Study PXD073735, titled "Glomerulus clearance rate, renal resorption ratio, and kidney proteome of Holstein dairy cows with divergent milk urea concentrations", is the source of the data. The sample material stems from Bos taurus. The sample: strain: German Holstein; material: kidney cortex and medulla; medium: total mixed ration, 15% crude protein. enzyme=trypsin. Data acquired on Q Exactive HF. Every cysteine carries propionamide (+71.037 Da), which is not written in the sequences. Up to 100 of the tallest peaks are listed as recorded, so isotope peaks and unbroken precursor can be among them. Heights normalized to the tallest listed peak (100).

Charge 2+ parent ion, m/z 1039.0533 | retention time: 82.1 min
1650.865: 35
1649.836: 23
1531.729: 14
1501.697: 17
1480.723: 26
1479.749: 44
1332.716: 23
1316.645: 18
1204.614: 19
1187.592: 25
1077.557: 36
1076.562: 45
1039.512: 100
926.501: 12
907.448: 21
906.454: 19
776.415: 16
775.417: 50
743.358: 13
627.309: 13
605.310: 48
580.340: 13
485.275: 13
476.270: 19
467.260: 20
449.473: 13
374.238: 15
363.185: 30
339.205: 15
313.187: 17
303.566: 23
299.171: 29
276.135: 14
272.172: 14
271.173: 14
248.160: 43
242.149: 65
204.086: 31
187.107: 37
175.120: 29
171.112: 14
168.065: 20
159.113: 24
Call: SVIQGLFQQGLMGIEIDTK - 0.99
Mods: none
Monoisotopic mass: 2076.0925 Da
Error: -0.2 ppm
Intensity explained: 57%
Backbone bonds with an ion: 12 of 18
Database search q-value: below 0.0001
Protein: Short/branched chain specific acyl-CoA dehydrogenase, mitochondrial (ACADSB, Q5EAD4)
Position in protein: 92-110
Organism: Bos taurus
Precursor neutral mass: 2076.092 Da
Residues whose order the peaks leave open: S1-V2, I3-Q4, F7-Q8, G10-L11, G13-I14, T18-K19
Matched peaks: 159.113 -> a2 | 171.112 -> internal GL | 187.107 -> b2 | 242.149 -> internal IQ | 248.160 -> y2 | 276.135 -> internal FQ | 299.171 -> internal IQG | 363.185 -> y3 | 467.260 -> b5-H2O | 476.270 -> y4 | 485.275 -> b5 | 580.340 -> b6-H2O | 605.310 -> y5 | 775.417 -> y7 | 776.415 -> y7 isotope | 906.454 -> y8 | 1076.562 -> y10 | 1077.557 -> y10 isotope | 1187.592 -> y11-NH3 | 1204.614 -> y11 | 1479.749 -> y13 | 1649.836 -> y15